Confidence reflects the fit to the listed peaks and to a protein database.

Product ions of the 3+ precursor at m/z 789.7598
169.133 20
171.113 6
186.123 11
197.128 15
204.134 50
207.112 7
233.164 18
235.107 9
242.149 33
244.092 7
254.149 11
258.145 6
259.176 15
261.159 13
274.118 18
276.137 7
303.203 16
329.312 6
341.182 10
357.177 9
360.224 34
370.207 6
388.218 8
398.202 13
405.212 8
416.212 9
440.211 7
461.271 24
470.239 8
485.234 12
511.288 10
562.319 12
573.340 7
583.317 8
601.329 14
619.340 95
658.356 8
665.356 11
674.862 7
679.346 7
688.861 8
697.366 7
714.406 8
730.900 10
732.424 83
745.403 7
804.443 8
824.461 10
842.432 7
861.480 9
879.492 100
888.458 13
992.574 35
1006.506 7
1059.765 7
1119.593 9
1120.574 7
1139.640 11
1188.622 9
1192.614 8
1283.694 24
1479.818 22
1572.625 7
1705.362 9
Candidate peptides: {"AGLQDM[+15.9949]KKPVGSFLFLGTTGVGK": "99%"}
Monoisotopic mass: 2366.2668 Da | Error: -3.9 ppm | Intensity explained: 76% | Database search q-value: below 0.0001 | Protein: Chaperone protein ClpB (clpB, A5FED1) | Protein's organism: Flavobacterium johnsoniae | Measured neutral mass: 2366.258 Da | Order taken from the database: A1-L3, M6-K8, P9-V10, G11-S12, G22-K23
Ion assignments: 204.134 = y2, 303.203 = y3, 360.224 = y4, 461.271 = y5, 562.319 = y6, 619.340 = y7, 732.424 = y8, 879.492 = y9, 992.574 = y10, 1139.640 = y11, 1283.694 = y13, 1479.818 = y15, 242.149 = b3, 370.207 = b4, 485.234 = b5, 888.458 = b8, 186.123 = y2-H2O, 601.329 = y7-H2O, 714.406 = y8-H2O, 861.480 = y9-H2O, 824.461 = b8-CH4SO, 679.346 = b13-H2O 2+, 169.133 = internal-PV-CO, 171.113 = internal-GL, 197.128 = internal-PV, 207.112 = internal-SF-CO, 233.164 = internal-FL-CO, 235.107 = internal-SF, 244.092 = internal-QD, 254.149 = internal-PVG, 258.145 = internal-TGV, 261.159 = internal-FL, 276.137 = internal-M[+15.9949]K, 341.182 = internal-PVGS, 357.177 = internal-LQD, 405.212 = internal-GSFL

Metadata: The biological material was derived from Flavobacterium johnsoniae UW101. Sample conditions: strain: UW101; extract: SDS-PAGE gel bands, trypsin digest. The proteins underwent trypsin digestion. Note that the instrument was Orbitrap Fusion Lumos.